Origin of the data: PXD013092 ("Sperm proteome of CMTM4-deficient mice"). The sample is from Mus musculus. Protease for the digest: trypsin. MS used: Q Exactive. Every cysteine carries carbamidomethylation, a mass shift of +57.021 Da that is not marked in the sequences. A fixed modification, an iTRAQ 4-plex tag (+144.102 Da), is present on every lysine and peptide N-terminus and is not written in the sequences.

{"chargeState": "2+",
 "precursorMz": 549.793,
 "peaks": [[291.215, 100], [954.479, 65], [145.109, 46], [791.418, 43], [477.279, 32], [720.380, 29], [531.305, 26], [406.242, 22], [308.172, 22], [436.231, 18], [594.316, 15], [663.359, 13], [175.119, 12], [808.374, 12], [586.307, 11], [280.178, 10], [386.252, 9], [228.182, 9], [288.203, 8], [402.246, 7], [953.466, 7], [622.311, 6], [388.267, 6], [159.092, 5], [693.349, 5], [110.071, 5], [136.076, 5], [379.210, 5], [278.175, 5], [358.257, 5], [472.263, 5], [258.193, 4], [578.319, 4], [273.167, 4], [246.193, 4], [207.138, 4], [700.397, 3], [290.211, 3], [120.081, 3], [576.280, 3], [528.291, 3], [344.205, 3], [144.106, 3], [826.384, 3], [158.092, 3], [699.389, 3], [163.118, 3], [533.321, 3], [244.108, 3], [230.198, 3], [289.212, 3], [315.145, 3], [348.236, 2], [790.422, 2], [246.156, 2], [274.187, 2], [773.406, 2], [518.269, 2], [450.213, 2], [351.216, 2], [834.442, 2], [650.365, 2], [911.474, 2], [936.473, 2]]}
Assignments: imm. Y at 136.076 | whole tag at 145.109 | imm. W at 159.092 | int GW at 244.108 | y1-NH3 at 274.187 | a1 at 280.178 | y1 at 291.215 | b1 at 308.172 | int AGW at 315.145 | a2 at 351.216 | b2 at 379.210 | y2 at 406.242 | b3 at 436.231 | y3 at 477.279 | a4 at 594.316 | b4 at 622.311 | y4 at 663.359 | b5 at 693.349 | y5 at 720.380 | y6-H2O at 773.406 | y6 at 791.418 | b6 at 808.374
Top hit: YAGWADK - 99%
Modified residues: only the fixed ones | Matched intensity: 61% | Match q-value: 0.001 | Specificity: one end was not made by the enzyme | Order taken from the database: none